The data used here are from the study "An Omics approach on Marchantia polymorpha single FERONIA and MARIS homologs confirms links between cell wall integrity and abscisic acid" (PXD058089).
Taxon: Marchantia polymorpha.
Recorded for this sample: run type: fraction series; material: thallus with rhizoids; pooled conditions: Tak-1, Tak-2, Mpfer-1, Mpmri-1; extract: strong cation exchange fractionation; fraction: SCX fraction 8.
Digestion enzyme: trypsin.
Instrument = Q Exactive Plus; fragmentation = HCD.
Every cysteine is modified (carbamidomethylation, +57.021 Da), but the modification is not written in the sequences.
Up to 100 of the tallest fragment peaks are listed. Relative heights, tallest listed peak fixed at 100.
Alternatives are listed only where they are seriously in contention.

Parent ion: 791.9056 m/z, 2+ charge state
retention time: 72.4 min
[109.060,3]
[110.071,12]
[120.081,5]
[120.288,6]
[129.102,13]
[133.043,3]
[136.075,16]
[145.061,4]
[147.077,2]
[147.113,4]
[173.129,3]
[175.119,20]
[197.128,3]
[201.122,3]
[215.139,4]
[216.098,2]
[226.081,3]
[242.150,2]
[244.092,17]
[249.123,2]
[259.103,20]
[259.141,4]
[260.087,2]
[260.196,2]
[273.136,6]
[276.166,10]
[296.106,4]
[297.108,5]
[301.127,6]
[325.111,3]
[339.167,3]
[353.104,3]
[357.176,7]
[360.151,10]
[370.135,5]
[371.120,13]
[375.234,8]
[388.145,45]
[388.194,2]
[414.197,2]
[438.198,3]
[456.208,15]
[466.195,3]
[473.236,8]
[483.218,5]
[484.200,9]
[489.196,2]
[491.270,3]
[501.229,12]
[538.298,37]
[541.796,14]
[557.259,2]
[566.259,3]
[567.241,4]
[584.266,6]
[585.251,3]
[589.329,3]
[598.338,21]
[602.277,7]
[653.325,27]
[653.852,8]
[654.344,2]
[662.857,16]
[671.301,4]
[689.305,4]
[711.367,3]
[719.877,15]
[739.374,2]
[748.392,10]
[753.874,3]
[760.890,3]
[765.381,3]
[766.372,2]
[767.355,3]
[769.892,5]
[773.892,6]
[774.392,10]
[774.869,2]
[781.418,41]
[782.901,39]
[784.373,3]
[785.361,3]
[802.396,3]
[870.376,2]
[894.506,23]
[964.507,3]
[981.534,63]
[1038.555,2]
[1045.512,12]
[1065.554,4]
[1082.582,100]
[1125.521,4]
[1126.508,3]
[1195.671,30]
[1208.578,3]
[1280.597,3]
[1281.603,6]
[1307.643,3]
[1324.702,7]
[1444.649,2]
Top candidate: SGNELTSLKDYVTR
How sure: 0.99
Mods: none | Elemental formula: C67H111N19O25 | Monoisotopic mass: 1581.7999 Da | Matched intensity: 81% | Bonds covered: 13 of 13 | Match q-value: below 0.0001 | Protein: Histidine kinase/HSP90-like ATPase domain-containing protein (AXG93_4689s1050, A0A176WK91) | Organism: Marchantia polymorpha
Peak assignments:
* 136.075 = immonium Y
* 145.061 = b2
* 173.129 = internal SL-CO
* 175.119 = y1
* 197.128 = internal LT-H2O
* 201.122 = internal SL
* 215.139 = internal LT
* 216.098 = internal NE-CO
* 226.081 = internal NE-H2O
* 244.092 = internal NE
* 259.103 = b3
* 259.141 = y2-NH3
* 276.166 = y2
* 339.167 = internal NEL-H2O
* 357.176 = internal NEL
* 360.151 = a4
* 370.135 = b4-H2O
* 371.120 = b4-NH3
* 375.234 = y3
* 388.145 = b4
* 414.197 = internal GNEL
* 473.236 = a5
* 483.218 = b5-H2O
* 484.200 = b5-NH3
* 491.270 = y8^2
* 501.229 = b5
* 538.298 = y4
* 541.796 = y9^2
* 584.266 = b6-H2O
* 585.251 = b6-NH3
* 589.329 = y10-H2O^2
* 598.338 = y10^2
* 602.277 = b6
* 653.325 = y5
* 653.852 = y11-H2O^2
* 654.344 = y11-NH3^2
* 662.857 = y11^2
* 671.301 = b7-H2O
* 689.305 = b7
* 711.367 = y12-NH3^2
* 719.877 = y12^2
* 748.392 = y13^2
* 774.392 = a8
* 781.418 = y6
* 782.901 = precursor-H2O^2
* 785.361 = b8-NH3
* 802.396 = b8
* 894.506 = y7
* 964.507 = y8-NH3
* 981.534 = y8
* 1045.512 = b10
* 1065.554 = y9-NH3
* 1082.582 = y9
* 1195.671 = y10
* 1208.578 = b11
* 1307.643 = b12
* 1324.702 = y11